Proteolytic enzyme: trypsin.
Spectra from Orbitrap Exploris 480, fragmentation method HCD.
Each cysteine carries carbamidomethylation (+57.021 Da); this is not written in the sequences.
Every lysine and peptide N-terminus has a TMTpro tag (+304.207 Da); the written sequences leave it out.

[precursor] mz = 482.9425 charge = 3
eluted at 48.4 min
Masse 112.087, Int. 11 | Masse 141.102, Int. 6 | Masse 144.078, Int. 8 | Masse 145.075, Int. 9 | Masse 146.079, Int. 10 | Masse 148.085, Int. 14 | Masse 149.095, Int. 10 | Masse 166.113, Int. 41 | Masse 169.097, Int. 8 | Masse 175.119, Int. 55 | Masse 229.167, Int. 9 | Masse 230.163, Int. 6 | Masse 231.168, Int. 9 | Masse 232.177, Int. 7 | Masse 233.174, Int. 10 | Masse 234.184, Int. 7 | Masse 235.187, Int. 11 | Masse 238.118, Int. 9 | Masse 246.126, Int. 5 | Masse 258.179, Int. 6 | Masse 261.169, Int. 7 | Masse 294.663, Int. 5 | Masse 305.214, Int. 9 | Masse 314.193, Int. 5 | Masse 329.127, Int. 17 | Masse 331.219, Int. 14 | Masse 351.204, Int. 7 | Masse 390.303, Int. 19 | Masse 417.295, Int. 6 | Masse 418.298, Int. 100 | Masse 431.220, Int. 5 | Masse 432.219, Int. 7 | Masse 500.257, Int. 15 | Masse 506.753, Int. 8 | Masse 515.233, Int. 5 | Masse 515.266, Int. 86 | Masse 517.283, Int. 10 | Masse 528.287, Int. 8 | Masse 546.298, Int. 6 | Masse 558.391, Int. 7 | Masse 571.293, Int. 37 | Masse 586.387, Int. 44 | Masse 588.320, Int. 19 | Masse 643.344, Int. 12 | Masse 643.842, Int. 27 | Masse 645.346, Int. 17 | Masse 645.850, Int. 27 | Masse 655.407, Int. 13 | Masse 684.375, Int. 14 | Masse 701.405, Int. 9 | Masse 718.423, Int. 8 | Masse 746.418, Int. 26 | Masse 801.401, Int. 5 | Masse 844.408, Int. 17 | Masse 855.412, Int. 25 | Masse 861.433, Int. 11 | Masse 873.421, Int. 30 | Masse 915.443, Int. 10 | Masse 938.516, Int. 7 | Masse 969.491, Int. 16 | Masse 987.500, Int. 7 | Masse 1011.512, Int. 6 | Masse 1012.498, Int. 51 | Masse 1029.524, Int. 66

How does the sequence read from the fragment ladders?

The neutral mass calculated from the precursor m/z 482.9425 and charge 3+ is 1445.806 Da.

y series, read from the C-terminus, starting from water plus a proton (19.018):
y1 175.119: +156.101 = R
y2 331.219: +156.100 = R
y 517.283: +186.064 = a gap that may be W, or A + D, or E + G (this step gives no order)
y 588.320: +71.037 = A
y 701.405: +113.085 = L/I
y 861.433: +160.028 = C(+57.02)
y 1029.524: +168.091 = a gap that may be A + P (this step gives no order)
Difference between MH+ and the last y ion: 417.29 = L/I with the terminal +304.21

b series, N-terminal residue first, counted from a proton (1.007):
b1 418.298: +417.291 = L/I with the terminal +304.21
b3 586.387: +168.089 = a gap that may be A + P (this step gives no order)
b4 746.418: +160.031 = C(+57.02)

Partial sequence: L(168.089 Da)CLA(186.064 Da)RR. L = Leu or Ile.

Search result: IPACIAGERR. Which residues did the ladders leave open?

PA accounts for the 168.089 gap (calc. 168.090).
GE accounts for the 186.064 gap (calc. 186.064).
The peptide's calculated mass is 1445.810 Da.

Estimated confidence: secure
Identified fragments: {"Imm-R-NH3": 112.09, "int. PA-CO": 141.10, "y2++": 166.11, "int. PA": 169.10, "y1": 175.12, "y5++": 294.66, "cleaved tag": 305.21, "y2-NH3": 314.19, "int. PAC": 329.13, "y2": 331.22, "y6++": 351.20, "a1": 390.30, "b1": 418.30, "y7++": 431.22, "y4-NH3": 500.26, "y9-NH3++": 506.75, "y9++": 515.27, "y4": 517.28, "a3": 558.39, "y5-NH3": 571.29, "b3": 586.39, "y5": 588.32, "y6-NH3": 684.38, "y6": 701.41, "a4": 718.42, "b4": 746.42, "y7-NH3": 844.41, "y7": 861.43, "y8-NH3": 915.44, "y9-H2O": 1011.51, "y9-NH3": 1012.50, "y9": 1029.52}